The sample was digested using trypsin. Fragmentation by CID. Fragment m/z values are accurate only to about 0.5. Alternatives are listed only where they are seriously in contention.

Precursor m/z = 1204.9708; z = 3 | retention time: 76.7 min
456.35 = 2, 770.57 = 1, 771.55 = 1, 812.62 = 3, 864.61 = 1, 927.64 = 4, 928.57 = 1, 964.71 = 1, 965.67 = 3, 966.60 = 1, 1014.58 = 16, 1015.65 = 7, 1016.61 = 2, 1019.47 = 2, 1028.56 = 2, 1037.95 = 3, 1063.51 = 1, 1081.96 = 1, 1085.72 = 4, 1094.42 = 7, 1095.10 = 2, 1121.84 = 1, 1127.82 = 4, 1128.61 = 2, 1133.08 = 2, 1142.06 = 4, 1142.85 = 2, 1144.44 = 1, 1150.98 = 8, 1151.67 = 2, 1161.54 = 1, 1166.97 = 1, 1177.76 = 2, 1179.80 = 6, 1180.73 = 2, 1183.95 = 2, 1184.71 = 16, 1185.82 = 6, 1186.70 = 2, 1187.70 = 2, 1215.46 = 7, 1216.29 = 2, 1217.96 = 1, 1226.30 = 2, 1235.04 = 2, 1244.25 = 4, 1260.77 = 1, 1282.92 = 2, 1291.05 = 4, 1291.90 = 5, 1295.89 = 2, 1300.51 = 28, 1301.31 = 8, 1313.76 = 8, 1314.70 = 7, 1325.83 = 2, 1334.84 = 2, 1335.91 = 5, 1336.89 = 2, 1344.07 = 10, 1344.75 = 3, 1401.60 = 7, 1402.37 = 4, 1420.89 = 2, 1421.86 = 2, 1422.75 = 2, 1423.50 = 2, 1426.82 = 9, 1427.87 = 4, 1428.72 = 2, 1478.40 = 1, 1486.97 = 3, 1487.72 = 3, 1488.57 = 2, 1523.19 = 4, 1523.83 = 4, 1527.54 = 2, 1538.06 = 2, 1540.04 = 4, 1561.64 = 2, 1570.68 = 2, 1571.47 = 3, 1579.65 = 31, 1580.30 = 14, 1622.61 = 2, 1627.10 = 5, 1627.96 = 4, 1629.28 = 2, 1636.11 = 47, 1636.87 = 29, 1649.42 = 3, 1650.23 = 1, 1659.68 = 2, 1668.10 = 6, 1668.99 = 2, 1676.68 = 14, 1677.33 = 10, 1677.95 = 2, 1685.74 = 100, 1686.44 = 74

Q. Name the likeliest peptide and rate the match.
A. NTTPVQKPVTIGVSDGSYTQIIEGISDGDAILVPK, probability 0.99

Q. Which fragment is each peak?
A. 812.62: y8; 927.64: y9; 928.57: y9 isotope; 965.67: b9; 966.60: b9 isotope; 1014.58: y10; 1015.65: y10 isotope; 1150.98: b22++; 1179.80: b11; 1180.73: b11 isotope; 1184.71: y12; 1185.82: y12 isotope; 1300.51: b25++; 1313.76: y13; 1314.70: y13 isotope; 1335.91: b13; 1336.89: b13 isotope; 1344.07: b26++; 1426.82: y14; 1427.87: y14 isotope; 1486.97: y29++; 1540.04: y15; 1579.65: b31++; 1636.11: b32++; 1668.10: y16; 1668.99: y16 isotope; 1676.68: b33-H2O++; 1685.74: b33++

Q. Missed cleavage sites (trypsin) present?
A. The peptide contains none.

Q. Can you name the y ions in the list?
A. y8, y9, y10, y12, y13, y14, y15, y16 and y29.

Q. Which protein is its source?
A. RND family efflux transporter, MFP subunit (SAMN02745229_03661, A0A1M6E4U2, Butyrivibrio fibrisolvens), residues 474 to 508.

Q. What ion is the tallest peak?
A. The ion observed at m/z 1685.74 is b33++. It represents the first 33 residues (NTTPVQKPVTIGVSDGSYTQIIEGISDGDAILV), charge 2+.